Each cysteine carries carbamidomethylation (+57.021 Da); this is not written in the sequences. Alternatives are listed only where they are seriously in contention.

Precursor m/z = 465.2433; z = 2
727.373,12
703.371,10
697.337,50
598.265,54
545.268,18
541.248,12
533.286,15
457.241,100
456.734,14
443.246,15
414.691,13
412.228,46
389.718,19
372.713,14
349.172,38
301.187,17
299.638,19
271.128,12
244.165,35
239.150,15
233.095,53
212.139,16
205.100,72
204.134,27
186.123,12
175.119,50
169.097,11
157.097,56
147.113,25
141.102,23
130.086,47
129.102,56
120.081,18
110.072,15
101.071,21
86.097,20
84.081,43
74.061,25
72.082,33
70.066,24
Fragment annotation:
175.119 y1
72.082 imm(V)
70.066 imm(P)
545.268 y5
239.150 b2-17
456.734 p-17^2
Potential peptides: {"VREPGSER": "90%"}
Chemical formula: C37H64N14O14
Monoisotopic mass: 928.4726 Da
Precursor mass error: -0.6 ppm
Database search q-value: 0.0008
Residues whose order the peaks leave open: V1-E3, P4-E7

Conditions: Recorded for this sample: organism: Synechococcus; treatment: cyanophage infection. The peptides result from digestion with trypsin. Peptides were fragmented with HCD and the spectra were recorded on Q Exactive.